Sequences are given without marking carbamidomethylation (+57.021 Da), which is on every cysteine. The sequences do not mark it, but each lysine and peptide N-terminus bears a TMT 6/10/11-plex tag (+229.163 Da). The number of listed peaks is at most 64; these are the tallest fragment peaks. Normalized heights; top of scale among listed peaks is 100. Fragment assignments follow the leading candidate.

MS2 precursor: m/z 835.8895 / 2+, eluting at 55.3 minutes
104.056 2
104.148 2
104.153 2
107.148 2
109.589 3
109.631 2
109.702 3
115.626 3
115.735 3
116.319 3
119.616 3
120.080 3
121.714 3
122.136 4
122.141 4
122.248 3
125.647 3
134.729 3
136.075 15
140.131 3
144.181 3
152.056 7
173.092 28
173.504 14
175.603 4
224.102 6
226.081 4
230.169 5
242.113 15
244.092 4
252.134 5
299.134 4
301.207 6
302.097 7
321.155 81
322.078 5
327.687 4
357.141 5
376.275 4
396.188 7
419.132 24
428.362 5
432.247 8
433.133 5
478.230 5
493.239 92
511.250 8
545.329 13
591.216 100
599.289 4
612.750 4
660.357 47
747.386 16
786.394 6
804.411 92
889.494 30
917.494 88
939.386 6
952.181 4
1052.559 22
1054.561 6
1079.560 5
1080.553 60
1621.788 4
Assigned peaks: 591.216 y6 | 804.411 b6 | 493.239 y6-H3PO4 | 917.494 b7 | 1080.553 b8 | 660.357 b4 | 889.494 a7 | 173.092 y2 | 419.132 internal PPGS(+79.97) | 1052.559 a8 | 747.386 b5 | 242.113 y3-H3PO4 | 136.075 imm. Y | 545.329 b3 | 432.247 b2 | 396.188 y5-H3PO4 | 301.207 b1 | 786.394 b6-H2O | 322.078 y3-H2O | 252.134 internal PPG | 230.169 cleaved tag | 299.134 y4-H3PO4
Best hit: AMLDSGIYPPGS(+79.97)PG
Confidence in the match: confident
Mods: phosphorylation on S12 | Formula: C68[13C]4H113N15[15N]O25PS | Error: +1.1 ppm | Explained intensity: 73% | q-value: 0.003 | Protein: SNARE-associated protein Snapin (SNAPIN, O95295) | Residues: 122-135 | Peptide ends: one end was not made by the enzyme

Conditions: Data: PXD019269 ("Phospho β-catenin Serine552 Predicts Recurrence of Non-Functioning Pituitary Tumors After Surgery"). Sample from Homo sapiens. Experimental condition: material: pituitary tumour tissue; clinical group: non-functioning pituitary tumour; extract: TiO2 phosphopeptide enrichment; tmt channels: non-invasive/non-recurrent (126), invasive (127, 129), recurrent (130); fraction: bRPLC fraction 5. The protease used was trypsin. Fragmentation by HCD; spectra measured on LTQ Orbitrap.